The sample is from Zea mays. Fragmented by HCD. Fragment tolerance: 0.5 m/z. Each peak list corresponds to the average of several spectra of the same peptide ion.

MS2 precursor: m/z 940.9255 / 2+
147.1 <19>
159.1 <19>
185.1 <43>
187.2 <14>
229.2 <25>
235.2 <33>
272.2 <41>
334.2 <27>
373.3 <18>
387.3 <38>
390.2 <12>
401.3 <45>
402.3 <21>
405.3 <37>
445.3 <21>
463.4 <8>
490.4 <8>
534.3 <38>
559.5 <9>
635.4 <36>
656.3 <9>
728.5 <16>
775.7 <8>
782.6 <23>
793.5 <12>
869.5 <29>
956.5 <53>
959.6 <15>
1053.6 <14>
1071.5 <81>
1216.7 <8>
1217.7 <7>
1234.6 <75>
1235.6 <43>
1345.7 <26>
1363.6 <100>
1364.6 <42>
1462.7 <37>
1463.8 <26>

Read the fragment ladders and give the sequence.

The precursor at m/z 940.9255, charge 2+, has a neutral mass of 1879.836 Da.

y fragments, read from the C-terminus, starting with one water and one proton (19.018):
y1 147.1: +128.1 = K/Q
y3 405.3: +258.2 = perhaps E + E
y4 534.3: +129.0 = E
y5 635.4: +101.1 = T
y? 869.5: +234.1 = an unassigned stretch
y? 956.5: +87.0 = S
y? 1071.5: +115.0 = D
y? 1234.6: +163.1 = Y
y? 1363.6: +129.0 = E
y? 1462.7: +99.1 = V
Gap from the last y ion to MH+: 418.1 = an unassigned stretch

Start at 1.007 (a proton) and follow the b series from the N-terminus:
b2 185.1: +184.1 = a mass that would fit A + L/I, or P + S
b3 272.2: +87.1 = S

Joining the ladders at b 272.2 and y 1462.7: 147.0 = F

Reading, N- to C-terminus: [184.1 Da]SFVEYDS[234.1 Da]TE[258.2 Da](K/Q) (unresolved stretches are given as masses).

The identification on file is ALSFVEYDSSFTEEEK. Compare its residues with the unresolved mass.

- AL: calculated 184.121, observed 184.1
- SF: calculated 234.100, observed 234.1
- EE: calculated 258.085, observed 258.2
Whole peptide: calculated 1879.836 Da, measured 1879.836.

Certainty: 99%
Peaks accounted for: 1363.6 (y11), 1071.5 (y9), 1234.6 (y10), 956.5 (y8), 401.3 (b4-H2O), 1235.6 (y10 isotope), 185.1 (b2), 1364.6 (y11 isotope), 272.2 (b3), 387.3 (y3-H2O), 534.3 (y4), 405.3 (y3), 1462.7 (y12), 635.4 (y5), 869.5 (y7), 1463.8 (y12 isotope), 1345.7 (y11-H2O), 782.6 (y6 or a7), 147.1 (y1), 1053.6 (y9-H2O), 1216.7 (y10-H2O), 463.4 (b8++), 490.4 (a5), 1217.7 (y10-H2O isotope)